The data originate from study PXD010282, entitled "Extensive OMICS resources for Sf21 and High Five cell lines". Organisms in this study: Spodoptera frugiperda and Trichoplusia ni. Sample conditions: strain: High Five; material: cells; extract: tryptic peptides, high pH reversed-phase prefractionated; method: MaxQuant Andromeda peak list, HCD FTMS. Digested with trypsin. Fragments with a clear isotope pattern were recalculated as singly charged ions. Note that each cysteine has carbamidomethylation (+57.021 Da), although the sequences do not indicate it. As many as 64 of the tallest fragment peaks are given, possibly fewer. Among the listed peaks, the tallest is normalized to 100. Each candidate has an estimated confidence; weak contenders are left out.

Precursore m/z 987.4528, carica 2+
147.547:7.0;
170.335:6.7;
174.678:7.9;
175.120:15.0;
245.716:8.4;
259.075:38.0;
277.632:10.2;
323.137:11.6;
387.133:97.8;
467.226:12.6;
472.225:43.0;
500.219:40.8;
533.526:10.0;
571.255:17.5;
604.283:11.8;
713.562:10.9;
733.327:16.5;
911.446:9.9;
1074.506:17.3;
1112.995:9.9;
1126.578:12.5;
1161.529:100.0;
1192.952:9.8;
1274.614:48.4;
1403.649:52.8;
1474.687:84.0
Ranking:
1. (-17.03)-QM(+15.99)QIAELSNQVEHYER (prob. 99%)
Chemical formula: C83H128N24O30S
Theoretical neutral mass: 1972.8949 Da
Mass error: -1.9 ppm
Share of listed intensity explained: 85%
Bond coverage: 11 of 15
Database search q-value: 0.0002
Protein's organism: Trichoplusia ni
Precursor neutral mass: 1972.891 Da
Peaks accounted for: 1161.529 = y9, 387.133 = b3, 1474.687 = y12, 1403.649 = y11, 1274.614 = y10, 472.225 = a4, 500.219 = b4, 259.075 = b2, 571.255 = b5, 1074.506 = y8, 733.327 = y5, 175.120 = y1, 467.226 = y3, 604.283 = y4, 323.137 = b3-64